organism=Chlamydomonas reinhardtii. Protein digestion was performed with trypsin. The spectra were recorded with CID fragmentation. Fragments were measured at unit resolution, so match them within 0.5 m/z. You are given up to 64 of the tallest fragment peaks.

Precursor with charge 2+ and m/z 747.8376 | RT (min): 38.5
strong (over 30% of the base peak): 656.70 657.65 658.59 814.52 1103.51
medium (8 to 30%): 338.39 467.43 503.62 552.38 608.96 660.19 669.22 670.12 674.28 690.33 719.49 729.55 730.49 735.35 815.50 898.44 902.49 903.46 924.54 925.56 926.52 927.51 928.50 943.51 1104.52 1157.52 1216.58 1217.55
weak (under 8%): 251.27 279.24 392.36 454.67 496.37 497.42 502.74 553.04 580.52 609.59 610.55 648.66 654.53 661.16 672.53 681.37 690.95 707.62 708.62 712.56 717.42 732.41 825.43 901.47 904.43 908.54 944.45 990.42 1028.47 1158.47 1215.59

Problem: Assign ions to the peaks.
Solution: 338.39: y2 +YR, 467.43: y3 +E, 717.42: y5 +HL, 814.52: y6 +P, 943.51: y7 +E, 1103.51: y8 +C[+57.0215], 1216.58: y9 +I, 608.96: y9 2+, 690.33: y10 2+ +Y, 279.24: b2 +DY, 392.36: b3 +I, 681.37: b5 +C[+57.0215]E, 1028.47: b8 +PHL, 1157.52: b9 +E, 925.56: y7-H2O, 251.27: a2, 552.38: b4 or y8 2+, 815.50: y6 isotope, 944.45: y7 isotope, 1104.52: y8 isotope, 1158.47: b9 isotope, 1217.55: y9 isotope

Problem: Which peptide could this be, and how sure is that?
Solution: DYIC[+57.0215]EPHLEYR - firm

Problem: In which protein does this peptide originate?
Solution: Vacuolar proton pump subunit B (CHLRE_02g076350v5, A8IA45), residues 22 to 32.